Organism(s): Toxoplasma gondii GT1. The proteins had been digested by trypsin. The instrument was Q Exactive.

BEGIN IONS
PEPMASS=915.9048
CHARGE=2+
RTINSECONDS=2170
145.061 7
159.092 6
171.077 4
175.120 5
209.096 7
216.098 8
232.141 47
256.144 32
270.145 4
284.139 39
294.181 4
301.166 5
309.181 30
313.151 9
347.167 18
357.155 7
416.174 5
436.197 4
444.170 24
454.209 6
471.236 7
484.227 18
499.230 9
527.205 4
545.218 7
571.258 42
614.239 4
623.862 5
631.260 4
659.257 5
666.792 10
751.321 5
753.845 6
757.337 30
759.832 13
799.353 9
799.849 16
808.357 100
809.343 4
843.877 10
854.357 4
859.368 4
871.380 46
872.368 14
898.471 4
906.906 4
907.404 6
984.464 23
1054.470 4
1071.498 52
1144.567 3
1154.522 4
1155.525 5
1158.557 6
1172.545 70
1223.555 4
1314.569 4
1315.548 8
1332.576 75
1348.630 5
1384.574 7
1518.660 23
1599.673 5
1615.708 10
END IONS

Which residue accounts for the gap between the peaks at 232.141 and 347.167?
Difference 115.026, in line with aspartate (D) (residue mass 115.027).

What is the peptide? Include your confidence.
1. SGAPWC[+57.0215]TSLNWSHDGR (confidence 0.99)

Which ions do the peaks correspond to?
b2: 145.06
immonium W: 159.09
y1: 175.12
b3: 216.10
y2: 232.14
internal-PW-CO: 256.14
internal-PW: 284.14
b4: 313.15
y3: 347.17
internal-PWC[+57.0215]: 444.17
a5: 471.24
y4: 484.23
b5: 499.23
internal-PWC[+57.0215]T: 545.22
y5: 571.26
b6: 659.26
y11^2: 666.79
y12-NH3^2: 751.32
y6: 757.34
y12^2: 759.83
y13-H2O^2: 799.35
y13-NH3^2: 799.85
y13^2: 808.36
y14^2: 843.88
y7-NH3: 854.36
y7: 871.38
precursor-H2O^2: 906.91
precursor-H2O^2 13C: 907.40
y8: 984.46
y9-NH3: 1054.47
y9: 1071.50
y10-NH3: 1155.53
y10: 1172.55
y11-H2O: 1314.57
y11-NH3: 1315.55
y11: 1332.58
y12: 1518.66
b14: 1599.67
y13: 1615.71

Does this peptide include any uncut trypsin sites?
Count: 0.

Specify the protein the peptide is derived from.
Guanine nucleotide-binding protein (TGGT1_216880, A0A125YYR8), residues 283 to 298.

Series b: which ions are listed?
b2, b3, b4, b5, b6 and b14.